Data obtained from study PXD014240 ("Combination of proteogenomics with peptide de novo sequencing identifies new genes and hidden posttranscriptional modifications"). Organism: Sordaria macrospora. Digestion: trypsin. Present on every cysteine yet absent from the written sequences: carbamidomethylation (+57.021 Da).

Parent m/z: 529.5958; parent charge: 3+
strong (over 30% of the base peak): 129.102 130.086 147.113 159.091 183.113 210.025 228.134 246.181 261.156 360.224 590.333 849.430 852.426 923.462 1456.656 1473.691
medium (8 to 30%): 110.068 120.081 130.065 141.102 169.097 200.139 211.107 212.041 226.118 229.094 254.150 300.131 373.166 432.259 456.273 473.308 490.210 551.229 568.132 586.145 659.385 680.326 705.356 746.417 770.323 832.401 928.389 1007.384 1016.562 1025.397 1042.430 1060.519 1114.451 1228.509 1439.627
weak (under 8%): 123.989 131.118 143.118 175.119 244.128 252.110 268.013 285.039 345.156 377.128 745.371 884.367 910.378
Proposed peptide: LNNANHAFDSAWVK 99%
Modifications: none
Chemical formula: C71H103N21O21
Calculated monoisotopic mass: 1585.7637 Da
Bond coverage: 10 of 13
Organism: Sordaria macrospora
Measured neutral mass: 1585.766 Da
Order taken from the database: N3-N5, S10-A11
Annotated peaks: 120.08 [Imm-F] | 129.10 [y1-H2O] | 130.09 [y1-NH3] | 147.11 [y1] | 159.09 [Imm-W] | 200.14 [a2] | 211.11 [b2-NH3] | 228.13 [b2] | 229.09 [int. NN] | 246.18 [y2] | 252.11 [int. NH] | 300.13 [int. NNA] | 345.16 [int. SAW] | 432.26 [y3] | 590.33 [y5] | 680.33 [y12 2+] | 705.36 [y6] | 852.43 [y7] | 923.46 [y8] | 1060.52 [y9] | 1456.66 [y13-NH3] | 1473.69 [y13]